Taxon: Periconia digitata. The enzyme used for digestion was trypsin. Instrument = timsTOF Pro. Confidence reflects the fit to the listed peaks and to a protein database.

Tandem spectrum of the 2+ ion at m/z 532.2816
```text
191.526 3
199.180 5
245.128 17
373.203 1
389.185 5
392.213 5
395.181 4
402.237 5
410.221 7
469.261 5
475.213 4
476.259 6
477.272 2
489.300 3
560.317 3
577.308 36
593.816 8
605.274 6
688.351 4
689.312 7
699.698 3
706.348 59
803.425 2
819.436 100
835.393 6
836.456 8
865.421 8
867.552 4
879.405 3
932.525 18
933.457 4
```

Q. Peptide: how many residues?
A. Residue count: 9.

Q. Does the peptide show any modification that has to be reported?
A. No, there is none to report.

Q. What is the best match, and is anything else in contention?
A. MLIETGLMR
Reliability: high, 99%

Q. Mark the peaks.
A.
| m/z | ion |
|---|---|
| 476.259 | y4 |
| 577.308 | y5 |
| 706.348 | y6 |
| 819.436 | y7 |
| 410.221 | y7++ |
| 932.525 | y8 |
| 245.128 | b2 |
| 688.351 | y6-H2O |
| 689.312 | y6-NH3 |

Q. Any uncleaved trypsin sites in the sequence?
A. The peptide contains none.

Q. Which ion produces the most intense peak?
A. The ion observed at m/z 819.436 is y7. It represents the last 7 residues (IETGLMR), charge 1+.

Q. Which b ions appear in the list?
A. b2.